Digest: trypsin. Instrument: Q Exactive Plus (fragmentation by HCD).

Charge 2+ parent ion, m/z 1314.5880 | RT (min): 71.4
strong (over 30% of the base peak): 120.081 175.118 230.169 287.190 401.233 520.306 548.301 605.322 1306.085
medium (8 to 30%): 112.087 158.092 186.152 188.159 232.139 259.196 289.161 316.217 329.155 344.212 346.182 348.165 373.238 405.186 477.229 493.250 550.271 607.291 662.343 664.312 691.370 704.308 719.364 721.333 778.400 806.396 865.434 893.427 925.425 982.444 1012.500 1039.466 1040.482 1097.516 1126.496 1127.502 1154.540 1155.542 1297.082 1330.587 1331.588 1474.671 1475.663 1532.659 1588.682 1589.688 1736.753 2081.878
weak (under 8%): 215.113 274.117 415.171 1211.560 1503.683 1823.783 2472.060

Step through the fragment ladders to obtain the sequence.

For precursor m/z 1314.5880 and charge 2+: neutral mass 2627.161 Da.

In the y series, reading runs from the C-terminus and begins at water plus a proton (19.018):
y1 175.118: +156.100 = R
y2 232.139: +57.021 = G
y3 289.161: +57.022 = G
y4 346.182: +57.021 = G
y5 493.250: +147.068 = F
y6 550.271: +57.021 = G
y7 607.291: +57.020 = G
y8 664.312: +57.021 = G
y9 721.333: +57.021 = G
y11 925.425: +204.092 = a mass that would fit F + G
y12 982.444: +57.019 = G
y13 1039.466: +57.022 = G
y14 1126.496: +87.030 = S
y16 1330.587: +204.091 = a mass that would fit F + G
y? 1588.682: +258.095 = tentatively E + E
Last y -> MH+ (whole peptide): 1039.49 = residues not identified by this step

b series, N-terminal end first, starting from the mass of a proton (1.007):
b1 287.190: +286.183 = G with the terminal +229.16
b2 344.212: +57.022 = G
b3 401.233: +57.021 = G
b4 548.301: +147.068 = F
b5 605.322: +57.021 = G
b6 662.343: +57.021 = G
b7 719.364: +57.021 = G
b8 806.396: +87.032 = S
b9 893.427: +87.031 = S
b11 1097.516: +204.089 = a mass that would fit F + G
b12 1154.540: +57.024 = G
b13 1211.560: +57.020 = G

Across the two ladders, b 893.427 to the complement of y 1588.682: 147.07 = F
Across the two ladders, b 1097.516 to the complement of y 1588.682: 57.02 = G
Across the two ladders, b 1211.560 to the complement of y 1330.587: 87.03 = S

That gives (+229.16)-GGGFGGGSSFGGGS{204.091}SGG{204.092}GGGGFGGGR; these steps do not settle the rest.

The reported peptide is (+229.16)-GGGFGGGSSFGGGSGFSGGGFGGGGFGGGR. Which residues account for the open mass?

GF accounts for the 204.091 gap (calc. 204.090).
GF accounts for the 204.092 gap (calc. 204.090).
Calculated mass 2627.174 Da; observed 2627.161 Da.

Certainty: high
Ions assigned: immonium R-NH3 at 112.087; immonium F at 120.081; y1-NH3 at 158.092; y1 at 175.118; y2-NH3 at 215.113; intact tag at 230.169; y2 at 232.139; a1 at 259.196; b1 at 287.190; y3 at 289.161; a2 at 316.217; y4-NH3 at 329.155; b2 at 344.212; y4 at 346.182; a3 at 373.238; b3 at 401.233; y5 at 493.250; a4 at 520.306; b4 at 548.301; y6 at 550.271; b5 at 605.322; y7 at 607.291; b6 at 662.343; y8 at 664.312; a7 at 691.370; y9-NH3 at 704.308; b7 at 719.364; y9 at 721.333; a8 at 778.400; b8 at 806.396; a9 at 865.434; b9 at 893.427; y11 at 925.425; y12 at 982.444; y13 at 1039.466; b11 at 1097.516; y14 at 1126.496; y14 13C at 1127.502; b12 at 1154.540; b12 13C at 1155.542; b13 at 1211.560; prec-NH3²⁺ at 1306.085; y16 at 1330.587; y16 13C at 1331.588; y20 at 1588.682; y20 13C at 1589.688